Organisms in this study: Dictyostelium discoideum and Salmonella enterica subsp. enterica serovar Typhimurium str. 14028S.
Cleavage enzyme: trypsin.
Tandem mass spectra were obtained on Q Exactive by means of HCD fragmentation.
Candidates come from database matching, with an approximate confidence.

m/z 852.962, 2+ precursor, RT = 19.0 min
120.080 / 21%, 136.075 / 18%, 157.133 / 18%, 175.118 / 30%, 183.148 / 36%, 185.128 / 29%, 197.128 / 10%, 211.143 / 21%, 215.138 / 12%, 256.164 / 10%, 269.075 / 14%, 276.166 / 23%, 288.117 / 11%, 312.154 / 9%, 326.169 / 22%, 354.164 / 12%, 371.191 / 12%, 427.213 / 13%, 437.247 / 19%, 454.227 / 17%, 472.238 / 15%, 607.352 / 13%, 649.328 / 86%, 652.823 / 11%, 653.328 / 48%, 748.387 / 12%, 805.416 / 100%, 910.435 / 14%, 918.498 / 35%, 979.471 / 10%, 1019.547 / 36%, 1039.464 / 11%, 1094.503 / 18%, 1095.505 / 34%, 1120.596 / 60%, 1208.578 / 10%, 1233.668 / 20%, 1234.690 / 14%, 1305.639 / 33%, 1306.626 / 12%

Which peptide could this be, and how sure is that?
LAAN[Deamidated]TLTTLGVPFETR (prob. 0.99)

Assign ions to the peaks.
[(175.12, "y1"), (276.17, "y2"), (649.33, "y5"), (805.42, "y7"), (918.50, "y8"), (1019.55, "y9"), (1120.60, "y10"), (1233.67, "y11"), (185.13, "b2"), (256.16, "b3"), (371.19, "b4"), (472.24, "b5"), (354.16, "b4-NH3"), (454.23, "b5-H2O"), (157.13, "a2"), (197.13, "internal-VP"), (215.14, "internal-TL"), (288.12, "internal-AN[Deamidated]T"), (120.08, "imm(F)")]

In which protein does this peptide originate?
Bifunctional purine synthesis protein purC/E (purC/E, Q54QE4, Dictyostelium discoideum), residues 381 to 396.